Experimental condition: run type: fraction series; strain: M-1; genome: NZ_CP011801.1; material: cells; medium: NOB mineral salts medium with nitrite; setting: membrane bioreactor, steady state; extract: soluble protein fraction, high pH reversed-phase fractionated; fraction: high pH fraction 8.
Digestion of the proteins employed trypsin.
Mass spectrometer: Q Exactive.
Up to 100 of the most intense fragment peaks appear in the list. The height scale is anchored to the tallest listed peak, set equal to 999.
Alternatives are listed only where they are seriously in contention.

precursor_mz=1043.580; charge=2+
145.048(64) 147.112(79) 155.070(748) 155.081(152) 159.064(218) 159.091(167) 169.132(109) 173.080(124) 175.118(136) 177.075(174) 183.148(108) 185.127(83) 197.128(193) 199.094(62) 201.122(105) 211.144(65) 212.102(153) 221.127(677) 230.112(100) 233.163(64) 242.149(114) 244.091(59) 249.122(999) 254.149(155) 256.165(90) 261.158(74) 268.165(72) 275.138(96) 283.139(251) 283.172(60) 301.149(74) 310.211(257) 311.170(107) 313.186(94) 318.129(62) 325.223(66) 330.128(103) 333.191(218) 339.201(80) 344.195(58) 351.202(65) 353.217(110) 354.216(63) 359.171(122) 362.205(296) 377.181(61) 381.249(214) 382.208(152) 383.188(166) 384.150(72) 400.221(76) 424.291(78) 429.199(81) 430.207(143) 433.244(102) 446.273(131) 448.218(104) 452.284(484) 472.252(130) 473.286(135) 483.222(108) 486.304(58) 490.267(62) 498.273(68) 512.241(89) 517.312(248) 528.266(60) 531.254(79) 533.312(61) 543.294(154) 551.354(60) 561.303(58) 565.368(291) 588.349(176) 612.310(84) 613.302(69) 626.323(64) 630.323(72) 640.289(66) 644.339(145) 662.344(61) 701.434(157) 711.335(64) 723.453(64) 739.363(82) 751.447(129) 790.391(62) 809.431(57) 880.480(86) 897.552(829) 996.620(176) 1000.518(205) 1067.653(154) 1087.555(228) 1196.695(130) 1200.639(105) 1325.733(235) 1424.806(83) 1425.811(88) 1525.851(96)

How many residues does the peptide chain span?
20 residues.

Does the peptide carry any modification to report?
The answer is no.

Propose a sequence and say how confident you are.
TFIAGATVEEAVPVLAALWK [very high, 99%]

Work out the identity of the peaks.
147.112 y1, 159.091 imm W, 212.102 internal-GAT-18, 221.127 a2, 230.112 internal-GAT, 242.149 internal-IAG, 249.122 b2, 256.165 internal-LAA, 268.165 internal-AVP, 301.149 internal-AGAT, 310.211 internal-PVL, 313.186 internal-IAGA, 330.128 internal-EEA, 333.191 y2, 344.195 b3-18, 362.205 b3, 381.249 internal-PVLA, 429.199 internal-VEEA, 433.244 b4, 446.273 y3, 452.284 internal-PVLAA, 472.252 b5-18, 490.267 b5, 517.312 y4, 543.294 b6-18, 561.303 b6, 565.368 internal-PVLAAL, 588.349 y5, 644.339 b7-18, 662.344 b7, 701.434 y6, 897.552 y8, 996.620 y9, 1067.653 y10, 1196.695 y11, 1325.733 y12, 1424.806 y13, 1425.811 y13 M+1, 1525.851 y14

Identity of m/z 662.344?
The peak at m/z 662.344 comes from b7, that is, the first 7 residues (TFIAGAT), charge 1+.

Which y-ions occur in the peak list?
y1, y2, y3, y4, y5, y6, y8, y9, y10, y11, y12, y13 and y14.

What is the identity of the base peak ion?
The peak at m/z 249.122 is the ion b2, which here means the first 2 residues (TF), charge 1+.

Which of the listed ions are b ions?
b2, b3, b4, b5, b6 and b7.